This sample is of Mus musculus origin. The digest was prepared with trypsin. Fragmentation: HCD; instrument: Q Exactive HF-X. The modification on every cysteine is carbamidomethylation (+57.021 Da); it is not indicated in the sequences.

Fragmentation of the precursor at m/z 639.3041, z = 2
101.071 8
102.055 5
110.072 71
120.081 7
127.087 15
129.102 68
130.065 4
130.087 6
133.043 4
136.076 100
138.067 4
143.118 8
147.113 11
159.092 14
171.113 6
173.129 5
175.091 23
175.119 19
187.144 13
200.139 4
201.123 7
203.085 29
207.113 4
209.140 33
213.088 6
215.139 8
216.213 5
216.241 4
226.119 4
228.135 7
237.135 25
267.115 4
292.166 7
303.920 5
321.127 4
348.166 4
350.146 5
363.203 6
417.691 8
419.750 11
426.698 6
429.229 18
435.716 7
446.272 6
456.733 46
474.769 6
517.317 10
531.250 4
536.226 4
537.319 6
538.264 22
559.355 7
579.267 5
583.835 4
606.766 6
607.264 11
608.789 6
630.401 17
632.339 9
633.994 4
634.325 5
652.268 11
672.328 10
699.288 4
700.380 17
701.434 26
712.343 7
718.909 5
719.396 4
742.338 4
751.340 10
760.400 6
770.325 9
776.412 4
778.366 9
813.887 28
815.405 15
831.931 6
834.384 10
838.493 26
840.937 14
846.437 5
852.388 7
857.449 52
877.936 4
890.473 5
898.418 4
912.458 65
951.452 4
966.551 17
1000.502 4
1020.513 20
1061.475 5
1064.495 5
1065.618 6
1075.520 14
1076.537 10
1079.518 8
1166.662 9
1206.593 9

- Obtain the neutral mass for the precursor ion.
  Result 1276.594 Da; calc: (m/z − 1.00728) × 2.

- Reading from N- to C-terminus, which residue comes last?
  Arginine [R].

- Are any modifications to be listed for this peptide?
  No reportable modification.

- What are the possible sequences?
  AMYPDYFSKR
Match probability: 0.99
Could also be: none close

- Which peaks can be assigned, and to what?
  120.081 -> imm F; 136.076 -> imm Y; 175.091 -> a2; 175.119 -> y1; 203.085 -> b2; 456.733 -> y7(2+); 537.319 -> y4; 538.264 -> y8(2+); 700.380 -> y5; 815.405 -> y6; 912.458 -> y7; 1075.520 -> y8
Likely co-fragmented peptide: YKAPDHWYPQDLQTR (3+), giving 292.166 -> b2; 363.203 -> b3; 632.339 -> y5; 712.343 -> b6; 760.400 -> y6; 857.449 -> y7; 898.418 -> b7; 1020.513 -> y8; 1206.593 -> y9